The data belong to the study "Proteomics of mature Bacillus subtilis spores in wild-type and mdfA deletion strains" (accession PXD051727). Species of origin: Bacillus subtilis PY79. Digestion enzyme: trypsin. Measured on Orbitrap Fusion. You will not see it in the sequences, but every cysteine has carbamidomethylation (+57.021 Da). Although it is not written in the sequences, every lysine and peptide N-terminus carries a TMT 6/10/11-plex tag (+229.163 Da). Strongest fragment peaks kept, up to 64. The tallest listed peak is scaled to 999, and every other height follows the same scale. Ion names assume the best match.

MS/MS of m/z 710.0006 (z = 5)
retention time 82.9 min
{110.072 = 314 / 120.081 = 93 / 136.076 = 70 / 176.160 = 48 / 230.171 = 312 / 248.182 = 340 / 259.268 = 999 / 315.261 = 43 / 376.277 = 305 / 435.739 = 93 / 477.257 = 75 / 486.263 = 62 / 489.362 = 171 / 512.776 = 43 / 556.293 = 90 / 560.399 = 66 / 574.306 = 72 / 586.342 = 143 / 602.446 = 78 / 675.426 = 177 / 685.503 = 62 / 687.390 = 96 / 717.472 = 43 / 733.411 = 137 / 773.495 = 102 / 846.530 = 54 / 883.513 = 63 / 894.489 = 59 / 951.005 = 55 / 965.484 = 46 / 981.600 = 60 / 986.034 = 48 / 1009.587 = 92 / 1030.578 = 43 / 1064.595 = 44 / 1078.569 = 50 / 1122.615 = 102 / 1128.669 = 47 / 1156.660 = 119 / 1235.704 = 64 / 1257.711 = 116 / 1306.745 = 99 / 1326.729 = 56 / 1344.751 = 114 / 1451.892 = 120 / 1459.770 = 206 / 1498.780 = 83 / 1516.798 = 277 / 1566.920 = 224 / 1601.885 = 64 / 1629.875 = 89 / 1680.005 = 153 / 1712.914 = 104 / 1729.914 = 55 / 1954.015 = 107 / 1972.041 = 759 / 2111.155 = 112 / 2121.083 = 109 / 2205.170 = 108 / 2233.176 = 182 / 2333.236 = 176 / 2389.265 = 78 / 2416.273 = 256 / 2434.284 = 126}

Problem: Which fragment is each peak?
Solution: 110.072: immonium H; 120.081: immonium F; 136.076: immonium Y; 230.171: intact tag; 376.277: y1; 489.362: y2; 602.446: y3; 687.390: int(KDVD); 717.472: y4; 846.530: b3; 981.600: a4; 1009.587: b4; 1128.669: a5; 1156.660: b5; 1257.711: b6; 1326.729: b7-H2O; 1344.751: b7; 1451.892: y8; 1498.780: b9-NH3; 1566.920: y9; 1680.005: y10; 1712.914: b11-NH3

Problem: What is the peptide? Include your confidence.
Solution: KVCYFTSNGITHIDYKDVDLLK
Estimated confidence: very strong, 99%
Probably mixed in: KADEYGIAMVFTGIR (3+, m/z 710.40): 773.495: b3; 894.489: y8; 1064.595: y10; 1235.704: b7; 1306.745: b8